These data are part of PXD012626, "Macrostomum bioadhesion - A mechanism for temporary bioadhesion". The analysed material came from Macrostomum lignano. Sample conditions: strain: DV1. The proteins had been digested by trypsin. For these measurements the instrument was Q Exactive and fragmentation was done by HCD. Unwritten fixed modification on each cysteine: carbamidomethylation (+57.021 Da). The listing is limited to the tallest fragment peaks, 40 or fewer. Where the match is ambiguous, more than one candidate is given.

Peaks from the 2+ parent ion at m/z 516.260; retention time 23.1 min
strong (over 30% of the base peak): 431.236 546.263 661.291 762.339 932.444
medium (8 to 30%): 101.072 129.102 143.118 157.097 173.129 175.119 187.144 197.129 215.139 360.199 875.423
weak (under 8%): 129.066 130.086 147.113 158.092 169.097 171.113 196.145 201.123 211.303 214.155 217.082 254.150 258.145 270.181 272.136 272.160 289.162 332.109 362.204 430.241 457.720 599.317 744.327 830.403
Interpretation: VGITDDAANR 99%
Elemental formula: C41H70N14O17 | Calculated monoisotopic mass: 1030.5043 Da | Explained intensity: 84% | Bonds covered: 9 of 9 | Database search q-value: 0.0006
Annotated peaks:
129.102 a2
143.118 internal-GI-28
157.097 b2
158.092 y1-17
171.113 internal-GI
175.119 y1
187.144 internal-IT-28
197.129 internal-IT-18
215.139 internal-IT
217.082 internal-TD
254.150 internal-GIT-18
270.181 b3
272.136 y2-17
272.160 internal-GIT
289.162 y2
332.109 internal-TDD
360.199 y3
431.236 y4
457.720 y9-18^2
546.263 y5
661.291 y6
744.327 y7-18
762.339 y7
875.423 y8
932.444 y9